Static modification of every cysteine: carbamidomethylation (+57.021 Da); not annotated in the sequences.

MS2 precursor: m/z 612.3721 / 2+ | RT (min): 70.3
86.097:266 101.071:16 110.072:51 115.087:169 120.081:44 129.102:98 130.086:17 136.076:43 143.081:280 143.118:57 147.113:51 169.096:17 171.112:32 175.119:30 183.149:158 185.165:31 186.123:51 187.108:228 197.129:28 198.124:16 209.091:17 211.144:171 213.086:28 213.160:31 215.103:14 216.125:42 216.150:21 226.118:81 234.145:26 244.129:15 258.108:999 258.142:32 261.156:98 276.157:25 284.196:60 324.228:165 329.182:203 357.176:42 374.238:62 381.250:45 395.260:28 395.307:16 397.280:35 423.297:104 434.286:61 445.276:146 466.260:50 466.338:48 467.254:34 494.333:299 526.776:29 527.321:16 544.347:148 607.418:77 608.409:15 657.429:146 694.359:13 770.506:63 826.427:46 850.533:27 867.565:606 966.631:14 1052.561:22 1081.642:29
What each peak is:
y1+ +K: 147.113
y2+ +N: 261.156
y3+ +I: 374.238
y4+ +A: 445.276
y5+ +V: 544.347
y6+ +I: 657.429
y7+ +I: 770.506
y8+ +P: 867.565
y8++: 434.286
y9+ +V: 966.631
b2+ +AA: 143.081
b3+ +D: 258.108
b4+ +V: 357.176
y1-H2O+: 129.102
y1-NH3+: 130.086
y2-NH3+: 244.129
y5-NH3+: 527.321
y8-NH3+: 850.533
a2+: 115.087
a4+: 329.182
VA-CO internal: 143.118
VA internal: 171.112
PI-CO internal: 183.149
IV-CO internal: 185.165
DV-CO internal: 187.108
VP internal: 197.129
PI internal: 211.144
IV internal: 213.160
DV internal: 215.103
IVA internal: 284.196
PII internal: 324.228
IIVA internal: 397.280
VPII internal: 423.297
PIIVA internal: 494.333
PIIVAI internal: 607.418
imm. L/I: 86.097
ID: AADVPIIVAINK
Assignment confidence: near certain
Modifications: none | Molecular formula: C56H98N14O16 | Theoretical neutral mass: 1222.7285 Da | Precursor mass error: +0.9 ppm | Bonds covered: 10 of 11 | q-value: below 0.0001 | Observed mass: 1222.730 Da | Residues the ladder does not order: none

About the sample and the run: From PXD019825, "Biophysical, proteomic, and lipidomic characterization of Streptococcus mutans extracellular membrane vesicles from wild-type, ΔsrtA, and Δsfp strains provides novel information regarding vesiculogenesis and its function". Sampled organism(s): Streptococcus mutans serotype C. Recorded for this sample: material: cytoplasmic membrane; medium: Terleckyj defined medium; genotype: sfp deletion. The enzyme used for digestion was trypsin. The spectra were recorded on Q Exactive HF.